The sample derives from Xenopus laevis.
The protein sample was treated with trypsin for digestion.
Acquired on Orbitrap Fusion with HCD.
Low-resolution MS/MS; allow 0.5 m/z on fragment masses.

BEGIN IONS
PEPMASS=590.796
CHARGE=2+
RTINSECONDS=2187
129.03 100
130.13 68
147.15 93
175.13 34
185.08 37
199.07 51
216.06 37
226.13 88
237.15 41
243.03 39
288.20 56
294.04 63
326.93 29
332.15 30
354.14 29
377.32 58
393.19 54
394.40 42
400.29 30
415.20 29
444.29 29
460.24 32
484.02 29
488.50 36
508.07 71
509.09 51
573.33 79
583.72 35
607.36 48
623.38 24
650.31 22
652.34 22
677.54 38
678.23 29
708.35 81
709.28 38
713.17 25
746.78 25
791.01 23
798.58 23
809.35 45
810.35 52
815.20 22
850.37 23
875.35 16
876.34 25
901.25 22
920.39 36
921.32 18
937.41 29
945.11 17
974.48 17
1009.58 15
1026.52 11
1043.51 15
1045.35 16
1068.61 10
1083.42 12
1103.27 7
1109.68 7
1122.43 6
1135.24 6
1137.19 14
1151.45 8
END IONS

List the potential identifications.
ENQTTVDVFK (99%)

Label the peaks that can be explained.
129.03 is y1-H2O+, 147.15 is y1+, 216.06 is a2+, 226.13 is b2-H2O+, 294.04 is y2+, 354.14 is b3-H2O+, 393.19 is y3+, 508.07 is y4+, 607.36 is y5+, 708.35 is y6+, 709.28 is y6+ isotope, 809.35 is y7+, 937.41 is y8+

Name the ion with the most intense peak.
The peak at m/z 129.03 belongs to y1-H2O+, i.e. the last residue (K), charge 1+ after loss of water.

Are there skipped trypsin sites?
There are none.